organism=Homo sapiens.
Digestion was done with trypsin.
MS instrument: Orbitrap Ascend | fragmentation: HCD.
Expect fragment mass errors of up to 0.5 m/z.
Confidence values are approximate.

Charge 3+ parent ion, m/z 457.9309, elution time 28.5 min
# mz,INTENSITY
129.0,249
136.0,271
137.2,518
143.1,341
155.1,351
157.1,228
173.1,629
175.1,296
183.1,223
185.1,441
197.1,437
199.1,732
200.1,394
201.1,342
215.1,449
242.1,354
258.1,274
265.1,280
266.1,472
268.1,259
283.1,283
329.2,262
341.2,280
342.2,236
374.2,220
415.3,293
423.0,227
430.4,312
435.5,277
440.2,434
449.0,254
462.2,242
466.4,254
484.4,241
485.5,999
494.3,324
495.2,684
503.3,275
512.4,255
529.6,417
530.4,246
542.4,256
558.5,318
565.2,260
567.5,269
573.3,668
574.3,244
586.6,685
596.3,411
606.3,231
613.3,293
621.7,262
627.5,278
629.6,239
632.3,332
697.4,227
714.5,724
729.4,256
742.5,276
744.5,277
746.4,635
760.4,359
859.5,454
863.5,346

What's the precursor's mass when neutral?
M = (m/z − 1.00728) × 3 = 1370.771 Da.

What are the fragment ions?
- y(1)+ +K(+8.01), 155.1
- y(2)+ +Q, 283.1
- y(4)+ +PD, 495.2
- y(6)+ +EK(+8.01), 760.4
- y(9)++ +GLQ, 529.6
- y(10)++ +S, 573.3
- b(5)+, 484.4
- y(1)-H2O+, 137.2
- y(2)-H2O+, 265.1
- y(5)-H2O+, 613.3
- a(2)+, 199.1

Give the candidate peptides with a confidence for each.
LLSGLQEK(+8.01)PDQK(+8.01)
Confidence in the match: 0.99

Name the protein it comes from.
Symplekin (SYMPK, Q92797), residues 649 to 660.

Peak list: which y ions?
y1, y2, y4, y6, y9 and y10.

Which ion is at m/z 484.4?
The peak at m/z 484.4 is assigned to b(5)+, which represents the first 5 residues (LLSGL), charge 1+.

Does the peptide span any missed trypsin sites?
Missed sites: 0.